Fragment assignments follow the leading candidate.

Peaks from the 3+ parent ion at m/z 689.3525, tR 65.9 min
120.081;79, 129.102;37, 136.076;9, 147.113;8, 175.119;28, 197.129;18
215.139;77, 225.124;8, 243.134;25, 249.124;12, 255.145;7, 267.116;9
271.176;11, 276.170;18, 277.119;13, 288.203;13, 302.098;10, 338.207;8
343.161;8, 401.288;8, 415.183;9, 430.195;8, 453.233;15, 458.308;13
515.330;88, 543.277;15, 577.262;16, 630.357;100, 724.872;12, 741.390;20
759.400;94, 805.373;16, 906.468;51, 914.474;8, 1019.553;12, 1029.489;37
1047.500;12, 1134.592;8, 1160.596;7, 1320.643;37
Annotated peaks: y6 at 630.357, y7 at 759.400, y5 at 515.330, F immonium at 120.081, a2 at 215.139, y8 at 906.468, y12 at 1320.643, b9-H2O at 1029.489, y1 at 175.119, b2 at 243.134, y7-H2O at 741.390, internal FK at 276.170, b4-H2O at 453.233, y4 at 458.308, y2 at 288.203, internal FE at 277.119, b9 at 1047.500, y13++ at 724.872, internal FE-CO at 249.124, y9 at 1019.553, y2-NH3 at 271.176, internal GED at 302.098, internal GEDL at 415.183, b3-H2O at 338.207, internal DGGI at 343.161, y3 at 401.288, b2-H2O at 225.124, internal KGED at 430.195
Call: ELLDFKGEDLFEDGGIIR
Probability correct: 99%
PTMs: none
Elemental formula: C93H144N22O31
Calculated mass: 2065.0368 Da
Precursor mass error: -0.5 ppm
From protein: Peptidyl-prolyl cis-trans isomerase FKBP5 (FKBP5, Q13451)
Position in protein: 133-150
Species: Homo sapiens
Precursor neutral mass: 2065.036 Da

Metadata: The sample was obtained from Homo sapiens. Experimental condition: clinical group: histologically normal; time: adult; material: monocytes; extract: basic reversed-phase peptide fractionation; method: basic reversed-phase fractionation, LTQ Orbitrap Elite; fraction: 11. Spectra were acquired by HCD fragmentation.